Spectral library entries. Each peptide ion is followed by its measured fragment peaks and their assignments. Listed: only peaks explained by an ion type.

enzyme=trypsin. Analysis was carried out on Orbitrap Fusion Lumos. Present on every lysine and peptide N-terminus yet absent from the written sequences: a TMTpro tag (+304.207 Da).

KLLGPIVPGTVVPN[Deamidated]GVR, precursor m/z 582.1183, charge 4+
> 238.117 Th / 13 [int. PGT-H2O]
> 256.129 Th / 14 [int. PGT]
> 272.147 Th / 8 [y5^2+]
> 305.215 Th / 9 [whole tag]
> 331.208 Th / 34 [y3]
> 355.197 Th / 9 [int. VPGT]
> 369.261 Th / 5 [b1^2+]
> 425.803 Th / 22 [b2^2+]
> 446.234 Th / 24 [y4]
> 482.344 Th / 26 [b3^2+]
> 489.771 Th / 9 [y10-H2O^2+]
> 498.777 Th / 6 [y10^2+]
> 510.856 Th / 97 [b4^2+]
> 543.287 Th / 66 [y5]
> 559.382 Th / 11 [b5^2+]
> 615.924 Th / 100 [b6^2+]
> 642.354 Th / 10 [y6]
> 665.458 Th / 72 [b7^2+]
> 741.421 Th / 7 [y7]
> 784.017 Th / 7 [b10-H2O^2+]
> 842.466 Th / 7 [y8]
> 899.491 Th / 12 [y9]
> 978.535 Th / 4 [y10-H2O]
> 996.547 Th / 22 [y10]
Estimated confidence: 0.99

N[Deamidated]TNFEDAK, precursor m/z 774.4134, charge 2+
> 305.215 Th / 30 [whole tag]
> 420.242 Th / 100 [b1]
> 451.319 Th / 47 [y1]
> 522.356 Th / 76 [y2]
> 635.331 Th / 24 [b3]
> 637.385 Th / 29 [y3]
> 765.409 Th / 22 [parent-H2O^2+]
> 766.428 Th / 15 [y4]
> 911.450 Th / 18 [b5]
> 913.502 Th / 28 [y5]
> 1026.469 Th / 65 [b6]
> 1027.545 Th / 11 [y6]
> 1097.504 Th / 25 [b7]
> 1128.583 Th / 58 [y7]
Estimated confidence: 0.99

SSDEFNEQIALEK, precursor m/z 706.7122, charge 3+
> 120.081 Th / 24 [imm F]
> 216.097 Th / 3 [int. NE-CO]
> 226.082 Th / 7 [int. NE-H2O]
> 240.098 Th / 7 [int. EQ-H2O]
> 244.092 Th / 12 [int. NE]
> 258.108 Th / 7 [int. EQ]
> 262.118 Th / 13 [int. FN]
> 305.214 Th / 9 [whole tag]
> 313.187 Th / 3 [int. QIA]
> 354.140 Th / 3 [int. NEQ-H2O]
> 372.150 Th / 8 [int. NEQ]
> 391.160 Th / 6 [int. EFN]
> 392.246 Th / 6 [b1]
> 451.320 Th / 59 [y1]
> 479.277 Th / 4 [b2]
> 562.351 Th / 9 [y2-H2O]
> 580.362 Th / 60 [y2]
> 594.305 Th / 32 [b3]
> 675.431 Th / 4 [y3-H2O]
> 693.446 Th / 36 [y3]
> 695.352 Th / 7 [a4]
> 723.347 Th / 100 [b4]
> 764.483 Th / 56 [y4]
> 842.424 Th / 8 [a5]
> 852.406 Th / 5 [b5-H2O]
> 870.415 Th / 56 [b5]
> 877.565 Th / 12 [y5]
> 956.465 Th / 3 [a6]
> 984.459 Th / 28 [b6]
> 1113.500 Th / 20 [b7]
> 1241.557 Th / 13 [b8]
Estimated confidence: 0.99